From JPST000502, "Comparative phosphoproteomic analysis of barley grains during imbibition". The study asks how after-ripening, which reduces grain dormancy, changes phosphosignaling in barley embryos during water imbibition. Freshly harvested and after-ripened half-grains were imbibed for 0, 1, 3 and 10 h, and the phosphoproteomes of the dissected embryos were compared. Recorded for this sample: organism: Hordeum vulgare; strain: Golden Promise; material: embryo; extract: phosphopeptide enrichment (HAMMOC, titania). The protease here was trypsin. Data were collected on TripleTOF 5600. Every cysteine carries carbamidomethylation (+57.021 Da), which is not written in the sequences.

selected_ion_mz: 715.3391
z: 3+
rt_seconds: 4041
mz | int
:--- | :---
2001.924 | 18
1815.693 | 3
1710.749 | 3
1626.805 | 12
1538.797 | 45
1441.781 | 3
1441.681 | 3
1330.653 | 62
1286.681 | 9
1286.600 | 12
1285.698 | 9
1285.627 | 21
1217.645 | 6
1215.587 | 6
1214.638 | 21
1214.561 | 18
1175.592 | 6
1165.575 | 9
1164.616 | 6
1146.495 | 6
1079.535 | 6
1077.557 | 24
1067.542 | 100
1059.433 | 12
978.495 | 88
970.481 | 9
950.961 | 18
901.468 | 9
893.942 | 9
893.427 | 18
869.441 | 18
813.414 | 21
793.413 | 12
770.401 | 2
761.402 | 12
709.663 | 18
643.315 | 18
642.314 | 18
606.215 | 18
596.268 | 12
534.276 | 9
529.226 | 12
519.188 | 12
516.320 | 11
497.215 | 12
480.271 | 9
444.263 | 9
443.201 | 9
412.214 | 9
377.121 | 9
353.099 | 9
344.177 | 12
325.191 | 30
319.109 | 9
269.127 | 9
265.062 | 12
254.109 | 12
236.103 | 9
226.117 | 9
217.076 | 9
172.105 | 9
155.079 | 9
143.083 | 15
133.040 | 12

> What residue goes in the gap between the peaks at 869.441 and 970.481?
The gap is 101.040, which matches threonine (T), residue mass 101.048.

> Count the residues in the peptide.
Its length is 20 residues.

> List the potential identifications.
- AATDCSPGVAFPTNLLGHCR	secure, 99%

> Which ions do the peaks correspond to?
529.226 y4, 642.314 y5, 869.441 y7, 970.481 y8, 1067.542 y9, 534.276 y9^2+, 1285.627 y11, 643.315 y11^2+, 1538.797 y14, 813.414 y15^2+, 893.427 y16^2+, 950.961 y17^2+, 2001.924 y18, 143.083 b2, 519.188 b5, 606.215 b6, 226.117 b3-H2O, 709.663 precursor-NH3^3+

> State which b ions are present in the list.
b2, b5 and b6.